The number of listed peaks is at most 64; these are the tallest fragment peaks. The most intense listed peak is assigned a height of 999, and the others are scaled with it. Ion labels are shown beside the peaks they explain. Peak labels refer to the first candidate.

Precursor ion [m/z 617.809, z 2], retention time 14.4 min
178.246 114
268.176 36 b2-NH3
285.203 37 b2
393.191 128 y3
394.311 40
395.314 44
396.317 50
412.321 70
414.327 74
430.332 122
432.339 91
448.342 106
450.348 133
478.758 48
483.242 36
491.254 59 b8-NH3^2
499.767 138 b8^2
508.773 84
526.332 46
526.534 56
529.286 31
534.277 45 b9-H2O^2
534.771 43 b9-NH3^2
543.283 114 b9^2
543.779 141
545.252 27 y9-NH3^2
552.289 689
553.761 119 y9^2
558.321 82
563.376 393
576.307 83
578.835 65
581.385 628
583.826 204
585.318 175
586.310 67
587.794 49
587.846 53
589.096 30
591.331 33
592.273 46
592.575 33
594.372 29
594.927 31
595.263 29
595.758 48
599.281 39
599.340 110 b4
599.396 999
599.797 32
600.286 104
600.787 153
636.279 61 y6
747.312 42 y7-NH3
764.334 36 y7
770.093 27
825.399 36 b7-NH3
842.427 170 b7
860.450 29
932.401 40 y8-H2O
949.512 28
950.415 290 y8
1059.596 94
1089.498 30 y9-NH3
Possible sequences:
1. KRWQGGERSM, probability 99%
Modifications: none
Molecular formula: C51H83N19O15S
Explained intensity: 22%
Cleavages seen: 7 of 9
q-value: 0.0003
Protein match: Scaffold attachment factor B1 (SAFB, Q15424)
Species: Homo sapiens
Order taken from the database: G5-E7

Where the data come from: Sample source (organism): Homo sapiens. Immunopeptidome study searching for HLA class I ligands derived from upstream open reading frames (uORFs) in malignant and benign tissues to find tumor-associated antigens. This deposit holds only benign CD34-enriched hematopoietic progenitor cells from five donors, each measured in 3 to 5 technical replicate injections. Recorded for this sample: material: CD34-enriched hematopoietic progenitor cells from mobilized blood; clinical group: benign (no hematological malignancy); extract: HLA class I peptides (W6/32 immunoaffinity); method: nano-LC-MS/MS, Orbitrap Fusion Lumos, CID, positive. Was there a digestion step? No, the peptides were measured without protease treatment. For these spectra the fragmentation method was CID.